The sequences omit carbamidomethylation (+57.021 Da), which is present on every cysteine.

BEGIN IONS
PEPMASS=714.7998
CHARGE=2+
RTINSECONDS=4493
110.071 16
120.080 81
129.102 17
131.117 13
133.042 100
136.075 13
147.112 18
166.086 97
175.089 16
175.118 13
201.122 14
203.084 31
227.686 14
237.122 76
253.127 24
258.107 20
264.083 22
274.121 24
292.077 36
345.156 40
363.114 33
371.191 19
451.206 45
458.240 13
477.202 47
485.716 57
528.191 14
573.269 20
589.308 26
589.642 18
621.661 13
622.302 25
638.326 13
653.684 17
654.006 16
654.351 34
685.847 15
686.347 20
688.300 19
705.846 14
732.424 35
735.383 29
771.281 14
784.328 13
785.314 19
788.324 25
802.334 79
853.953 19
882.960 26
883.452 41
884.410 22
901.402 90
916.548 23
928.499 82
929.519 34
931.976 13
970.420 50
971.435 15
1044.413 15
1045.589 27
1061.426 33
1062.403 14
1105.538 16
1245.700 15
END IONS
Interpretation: ICALDDNVCMAF
Confidence in the match: 0.99
Next best: none found
PTMs: only the fixed ones | Elemental formula: C59H93N15O20S3 | Calculated monoisotopic mass: 1427.5883 Da | Error: -2.3 ppm | Intensity explained: 40% | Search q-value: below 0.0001 | Neutral mass: 1427.585 Da | Order taken from the database: I1-C2
Ion assignments: [(120.080, "immonium F"), (133.042, "immonium C(cam)"), (166.086, "y1+"), (237.122, "y2+"), (274.121, "b2+"), (345.156, "b3+"), (363.114, "int. CMA"), (458.240, "b4+"), (528.191, "y4+"), (573.269, "b5+"), (688.300, "b6+"), (784.328, "b7-H2O+"), (785.314, "b7-NH3+"), (802.334, "b7+"), (901.402, "b8+"), (1044.413, "b9-NH3+"), (1061.426, "b9+")]

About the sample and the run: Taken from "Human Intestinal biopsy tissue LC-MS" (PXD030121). Taxon: Homo sapiens. Sample details: material: colon biopsy tissue; clinical group: severe ulcerative colitis; treatment: none (no infliximab history). The digestion used trypsin. The instrument was Orbitrap Exploris 480, and the fragmentation method was HCD.